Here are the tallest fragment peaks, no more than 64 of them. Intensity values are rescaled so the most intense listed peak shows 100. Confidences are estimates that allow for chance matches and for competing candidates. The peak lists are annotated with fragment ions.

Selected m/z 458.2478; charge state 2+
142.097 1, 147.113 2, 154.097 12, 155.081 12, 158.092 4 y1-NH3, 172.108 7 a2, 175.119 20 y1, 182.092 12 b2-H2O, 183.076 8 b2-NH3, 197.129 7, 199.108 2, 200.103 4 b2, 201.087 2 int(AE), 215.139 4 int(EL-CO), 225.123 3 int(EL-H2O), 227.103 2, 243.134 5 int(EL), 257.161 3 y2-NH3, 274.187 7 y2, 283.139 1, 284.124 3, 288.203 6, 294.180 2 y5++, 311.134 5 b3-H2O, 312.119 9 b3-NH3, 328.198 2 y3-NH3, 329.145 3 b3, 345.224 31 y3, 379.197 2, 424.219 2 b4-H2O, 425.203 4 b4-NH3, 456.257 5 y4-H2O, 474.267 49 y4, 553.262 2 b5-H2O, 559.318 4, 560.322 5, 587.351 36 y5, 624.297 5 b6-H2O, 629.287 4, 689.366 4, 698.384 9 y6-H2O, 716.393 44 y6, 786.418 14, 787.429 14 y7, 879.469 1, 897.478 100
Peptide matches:
- QAELEAVR (99%)
Mods: none
Chemical formula: C38H66N12O14
Calculated monoisotopic mass: 914.4821 Da
Matched intensity: 62%
Bond coverage: 7 of 7
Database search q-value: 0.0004
Protein match: DnaJ homolog subfamily C member 2 (Dnajc2, P54103)
Species: Mus musculus
Order taken from the database: none

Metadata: The specimen is from Mus musculus. Conditions of this sample: material: RNA pull-down eluate from differentiated neuronal cell lysate; extract: desthiobiotinylated RNA affinity purification. The proteins had been digested by trypsin. Instrument | Q Exactive HF. Multiply charged fragments may be listed at their singly charged m/z, since the data were charge-deconvoluted.